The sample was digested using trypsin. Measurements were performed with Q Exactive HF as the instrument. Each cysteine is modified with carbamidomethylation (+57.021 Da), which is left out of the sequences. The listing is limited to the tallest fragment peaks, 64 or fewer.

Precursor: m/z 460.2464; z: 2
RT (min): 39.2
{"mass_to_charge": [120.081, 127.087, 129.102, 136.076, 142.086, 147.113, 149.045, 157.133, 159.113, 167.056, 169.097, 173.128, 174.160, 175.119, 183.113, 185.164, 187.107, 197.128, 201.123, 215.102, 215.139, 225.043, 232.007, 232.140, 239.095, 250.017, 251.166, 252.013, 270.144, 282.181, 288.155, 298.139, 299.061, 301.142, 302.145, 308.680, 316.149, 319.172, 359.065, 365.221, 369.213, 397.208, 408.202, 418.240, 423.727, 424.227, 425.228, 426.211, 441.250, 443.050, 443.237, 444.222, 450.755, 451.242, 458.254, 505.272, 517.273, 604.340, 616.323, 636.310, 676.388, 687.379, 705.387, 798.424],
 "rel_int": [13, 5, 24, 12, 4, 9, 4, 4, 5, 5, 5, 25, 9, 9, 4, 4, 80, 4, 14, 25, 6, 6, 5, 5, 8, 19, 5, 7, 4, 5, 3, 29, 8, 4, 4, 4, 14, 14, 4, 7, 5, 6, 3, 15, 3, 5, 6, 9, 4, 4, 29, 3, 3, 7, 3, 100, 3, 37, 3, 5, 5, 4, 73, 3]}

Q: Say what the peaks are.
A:
m/z 175.119: y1+
m/z 232.140: y2+
m/z 319.172: y3+
m/z 418.240: y4+
m/z 505.272: y5+
m/z 604.340: y6+
m/z 705.387: y7+
m/z 215.102: b2+
m/z 316.149: b3+
m/z 302.145: y3-NH3+
m/z 687.379: y7-H2O+
m/z 298.139: b3-H2O+
m/z 397.208: b4-H2O+
m/z 187.107: a2+
m/z 288.155: a3+
m/z 451.242: prec-H2O++
m/z 173.128: int(VT-CO)
m/z 183.113: int(VT-H2O)
m/z 201.123: int(VT)

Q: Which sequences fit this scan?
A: DVTVSVSGR, probability 99%

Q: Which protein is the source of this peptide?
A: Lysine--tRNA ligase (KRS1, Q5ADU2), residues 123 to 131.

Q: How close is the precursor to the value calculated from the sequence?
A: The error is +1.3 ppm relative to the theoretical m/z of 460.2458.